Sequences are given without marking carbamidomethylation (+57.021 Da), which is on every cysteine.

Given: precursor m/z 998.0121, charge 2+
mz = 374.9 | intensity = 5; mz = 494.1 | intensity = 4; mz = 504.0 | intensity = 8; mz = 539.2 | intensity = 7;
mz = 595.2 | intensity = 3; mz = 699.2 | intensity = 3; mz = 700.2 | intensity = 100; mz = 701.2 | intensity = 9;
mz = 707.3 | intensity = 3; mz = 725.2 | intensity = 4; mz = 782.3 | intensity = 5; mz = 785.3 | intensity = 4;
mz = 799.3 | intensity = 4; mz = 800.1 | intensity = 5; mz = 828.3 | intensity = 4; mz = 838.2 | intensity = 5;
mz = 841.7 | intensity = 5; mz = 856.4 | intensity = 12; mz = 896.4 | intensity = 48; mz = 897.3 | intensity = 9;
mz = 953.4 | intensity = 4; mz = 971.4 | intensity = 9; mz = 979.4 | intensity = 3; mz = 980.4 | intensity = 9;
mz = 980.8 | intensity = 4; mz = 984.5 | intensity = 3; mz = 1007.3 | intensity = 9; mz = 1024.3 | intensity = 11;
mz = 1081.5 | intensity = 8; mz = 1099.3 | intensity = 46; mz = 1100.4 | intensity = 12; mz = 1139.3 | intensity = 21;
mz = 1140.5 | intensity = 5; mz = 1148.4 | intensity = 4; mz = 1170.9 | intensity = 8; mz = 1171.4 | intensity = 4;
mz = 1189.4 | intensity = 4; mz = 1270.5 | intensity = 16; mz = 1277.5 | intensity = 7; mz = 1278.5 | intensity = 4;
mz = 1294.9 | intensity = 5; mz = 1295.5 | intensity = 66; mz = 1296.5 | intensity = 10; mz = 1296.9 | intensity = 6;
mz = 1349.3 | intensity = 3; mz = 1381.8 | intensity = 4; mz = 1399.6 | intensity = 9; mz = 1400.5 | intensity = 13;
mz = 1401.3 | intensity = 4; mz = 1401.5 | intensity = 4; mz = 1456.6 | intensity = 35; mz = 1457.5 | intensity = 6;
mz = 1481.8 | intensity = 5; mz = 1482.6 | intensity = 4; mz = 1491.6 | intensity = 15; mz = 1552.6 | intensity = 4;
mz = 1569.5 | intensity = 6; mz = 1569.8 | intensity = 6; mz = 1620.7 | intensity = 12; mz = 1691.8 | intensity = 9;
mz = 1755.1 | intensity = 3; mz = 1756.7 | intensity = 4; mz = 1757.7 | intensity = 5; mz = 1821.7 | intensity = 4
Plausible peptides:
- GLAALIGEMDQPVPVEAER, probability 0.99
PTMs: none
Molecular formula: C86H143N23O29S
Explained intensity: 80%
Bond coverage: 13 of 18
Ions assigned:
374.9,y3
504.0,y4
539.2,b6
700.2,y6
701.2,y6 13C
707.3,b8-H2O
725.2,b8
782.3,y7-NH3
785.3,y14²⁺
799.3,y7
828.3,a9
841.7,y15²⁺
856.4,b9
896.4,y8
897.3,y8 13C
953.4,b10-H2O
971.4,b10
1007.3,y9-NH3
1024.3,y9
1081.5,b11-H2O
1099.3,b11
1100.4,b11 13C
1139.3,y10
1140.5,y10 13C
1270.5,y11
1277.5,b13-H2O
1295.5,b13
1296.5,b13 13C
1399.6,y12
1456.6,y13
1457.5,y13 13C
1491.6,b15
1552.6,y14-NH3
1569.8,y14
1620.7,b16
1691.8,b17

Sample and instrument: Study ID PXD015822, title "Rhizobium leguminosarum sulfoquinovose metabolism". Derived from Rhizobium cf. leguminosarum. Sample conditions: material: whole cell lysate; treatment: sulfoquinovose. The protein sample was treated with trypsin for digestion. Instrument and fragmentation method: LTQ Orbitrap Elite, CID. Fragments were measured at unit resolution, so match them within 0.5 m/z.